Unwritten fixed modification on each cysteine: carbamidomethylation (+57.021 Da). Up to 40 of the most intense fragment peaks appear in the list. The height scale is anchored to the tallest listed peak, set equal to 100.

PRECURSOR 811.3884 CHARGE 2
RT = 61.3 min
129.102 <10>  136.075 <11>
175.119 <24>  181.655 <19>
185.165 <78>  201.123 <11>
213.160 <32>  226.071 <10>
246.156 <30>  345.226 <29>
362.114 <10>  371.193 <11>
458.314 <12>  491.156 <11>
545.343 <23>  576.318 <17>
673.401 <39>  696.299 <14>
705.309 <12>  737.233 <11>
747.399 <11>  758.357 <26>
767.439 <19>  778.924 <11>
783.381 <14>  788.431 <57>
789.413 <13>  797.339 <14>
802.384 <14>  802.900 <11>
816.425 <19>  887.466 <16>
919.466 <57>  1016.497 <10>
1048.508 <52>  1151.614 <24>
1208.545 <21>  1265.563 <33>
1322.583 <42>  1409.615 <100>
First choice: IVSGGCEMDQSIVAR
Estimated probability: 99%
Error: +1.4 ppm
Explained intensity: 71%
Cleavages seen: 13 of 14
From protein: Trehalose import ATP-binding protein SugC (Rv2038c, O53482)
Neutral mass: 1620.762 Da
Order not fixed by the main ion series: I1-V2
Labelled peaks: {"175.119": "y(1)", "185.165": "a(2)", "201.123": "internal-SI", "213.160": "b(2)", "246.156": "y(2)", "345.226": "y(3)", "362.114": "internal-SGGC", "458.314": "y(4)", "545.343": "y(5)", "673.401": "y(6)", "696.299": "y(13)-H2O++", "705.309": "y(13)++", "788.431": "y(7)", "802.384": "prec-H2O++", "919.466": "y(8)", "1048.508": "y(9)", "1208.545": "y(10)", "1265.563": "y(11)", "1322.583": "y(12)", "1409.615": "y(13)"}

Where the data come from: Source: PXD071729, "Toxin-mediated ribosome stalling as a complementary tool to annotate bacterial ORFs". Source organism: Mycobacterium tuberculosis H37Rv. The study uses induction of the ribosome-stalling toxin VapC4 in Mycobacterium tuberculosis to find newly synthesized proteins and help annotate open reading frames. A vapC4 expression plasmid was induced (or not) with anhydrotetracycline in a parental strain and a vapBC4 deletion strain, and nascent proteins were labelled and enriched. Proteins were subjected to digestion with trypsin. Instrument: Orbitrap Eclipse.